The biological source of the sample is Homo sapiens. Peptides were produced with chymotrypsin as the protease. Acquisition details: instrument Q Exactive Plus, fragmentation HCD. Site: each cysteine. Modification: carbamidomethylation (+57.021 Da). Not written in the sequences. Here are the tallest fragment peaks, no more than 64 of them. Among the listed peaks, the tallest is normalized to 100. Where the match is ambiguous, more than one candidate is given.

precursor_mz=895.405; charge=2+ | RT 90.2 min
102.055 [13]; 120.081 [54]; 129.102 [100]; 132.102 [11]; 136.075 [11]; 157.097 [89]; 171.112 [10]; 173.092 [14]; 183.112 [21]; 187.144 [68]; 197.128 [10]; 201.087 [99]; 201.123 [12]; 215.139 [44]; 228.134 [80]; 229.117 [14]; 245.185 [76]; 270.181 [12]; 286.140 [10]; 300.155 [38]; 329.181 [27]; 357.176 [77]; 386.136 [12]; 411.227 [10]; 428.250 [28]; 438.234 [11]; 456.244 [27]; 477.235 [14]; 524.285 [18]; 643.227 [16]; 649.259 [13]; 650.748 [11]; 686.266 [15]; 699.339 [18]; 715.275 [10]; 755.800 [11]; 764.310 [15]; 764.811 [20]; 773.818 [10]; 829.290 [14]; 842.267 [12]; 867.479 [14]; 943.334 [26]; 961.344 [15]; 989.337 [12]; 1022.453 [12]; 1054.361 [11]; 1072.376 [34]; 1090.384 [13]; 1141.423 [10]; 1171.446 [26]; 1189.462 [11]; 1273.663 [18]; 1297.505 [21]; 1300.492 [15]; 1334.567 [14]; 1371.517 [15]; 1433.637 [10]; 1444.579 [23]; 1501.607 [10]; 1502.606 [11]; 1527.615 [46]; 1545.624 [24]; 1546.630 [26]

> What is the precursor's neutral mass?
1788.795 Da; that is (m/z − 1.00728) times 2.

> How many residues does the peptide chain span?
Its length is 16 residues.

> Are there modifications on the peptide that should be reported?
None.

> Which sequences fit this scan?
GVAEVENGEHCDFTIL, 99%

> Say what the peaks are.
102.055: imm. E | 120.081: imm. F | 129.102: a2 | 132.102: y1 | 157.097: b2 | 171.112: internal VA | 173.092: internal AE-CO | 187.144: internal TI-CO | 197.128: internal TI-H2O | 201.087: internal AE | 201.123: internal EV-CO | 215.139: internal TI | 228.134: b3 | 229.117: internal EV | 245.185: y2 | 300.155: internal VAE | 329.181: a4 | 357.176: b4 | 428.250: a5 | 438.234: b5-H2O | 456.244: b5 | 477.235: internal DFTI | 649.259: b12++ | 764.310: b14-H2O++ | 764.811: b14-H2O++ M+1 | 1022.453: b10 | 1297.505: b12 | 1334.567: y11 | 1433.637: y12 | 1444.579: b13 | 1527.615: b14-H2O | 1545.624: b14 | 1546.630: b14 M+1

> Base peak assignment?
The signal at m/z 129.102 corresponds to a2, namely the first 2 residues (GV), charge 1+, minus CO.

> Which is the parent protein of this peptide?
Septin-7 (SEPTIN7, Q16181), residues 270 to 285.